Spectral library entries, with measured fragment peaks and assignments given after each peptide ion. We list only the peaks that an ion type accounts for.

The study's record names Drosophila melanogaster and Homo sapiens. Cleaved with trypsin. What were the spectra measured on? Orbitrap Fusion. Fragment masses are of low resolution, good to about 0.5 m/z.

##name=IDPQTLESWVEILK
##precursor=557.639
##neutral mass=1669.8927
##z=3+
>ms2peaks
128.99 46 y1-H2O
147.09 70 y1
159.04 57 immonium W
201.19 50 a2
229.07 36 b2
242.10 32 y2-H2O
394.20 26 y6(2+)
399.15 36 b7(2+)
502.12 100 y4 or y8(2+)
555.21 53 b5
601.15 55 y5
721.96 32 y12(2+)
874.35 50 y7
1003.44 27 y8
$$$$
Chance of being right: 99%

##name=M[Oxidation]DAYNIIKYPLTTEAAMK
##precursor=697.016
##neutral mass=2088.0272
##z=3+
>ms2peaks
129.13 100 y1-H2O
136.06 59 immonium Y
147.06 26 y1
175.09 22 y3(2+)
235.11 30 a2
263.05 39 b2
278.08 21 y2
334.05 24 b3
613.24 19 b10(2+)
691.36 19 prec-H2O(3+)
724.42 34 b6
751.25 21 y7
864.31 24 y8
878.54 19 y15(2+)
961.41 54 y9
962.38 28 y9 iso1
$$$$
Chance of being right: 99%

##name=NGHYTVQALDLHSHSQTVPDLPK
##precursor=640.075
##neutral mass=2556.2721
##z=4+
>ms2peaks
110.29 18 immonium H
129.23 18 y1-H2O
226.35 17 y2-H2O
244.30 94 y2
309.31 26 b3
357.36 38 y3
400.92 30 b7(2+)
436.48 21 b8(2+)
472.28 18 y4 or b4
555.31 19 b5-H2O
563.30 19 y15(3+)
569.39 100 y5
570.38 32 y5 iso1
573.27 32 b5
597.36 21 b16(3+)
654.34 32 b6-H2O
655.31 17 b6-H2O iso1
672.29 32 b6
673.57 51 y12(2+)
730.12 29 y13(2+)
769.43 19 y7
787.60 73 y14(2+) or b14(2+)
800.32 19 b7
844.09 45 y15(2+)
871.28 36 b8
872.31 19 b8 iso1
879.63 54 y16(2+)
$$$$
Chance of being right: 99%

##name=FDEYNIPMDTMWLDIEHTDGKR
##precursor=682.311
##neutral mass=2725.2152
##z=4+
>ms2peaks
120.01 66 immonium F
159.08 52 immonium W
175.12 30 y1
263.08 31 b2
360.15 43 y3
592.33 58 y10(2+)
669.10 60 b5
685.50 100 y11(2+)
713.24 53 y6
782.18 60 b6
858.81 61 y14(2+)
973.01 77 y16(2+)
1070.36 35 y9
$$$$
Chance of being right: 99%

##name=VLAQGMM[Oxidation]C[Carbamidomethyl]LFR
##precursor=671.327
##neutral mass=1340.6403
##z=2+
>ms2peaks
175.14 21 y1
185.20 92 a2
213.21 80 b2
284.20 32 b3
322.19 22 y2
529.91 25 y8(2+)
565.31 20 y9(2+)
595.24 22 y4
742.20 20 y5
889.34 27 b8-H2O
930.29 100 y7
931.28 37 y7 iso1
1002.45 14 b9-H2O
1058.37 26 y8
1129.41 62 y9
1130.38 28 y9 iso1
$$$$
Chance of being right: 90%
Alternatives: VLAQGM[Oxidation]MC[Carbamidomethyl]LFR [5%]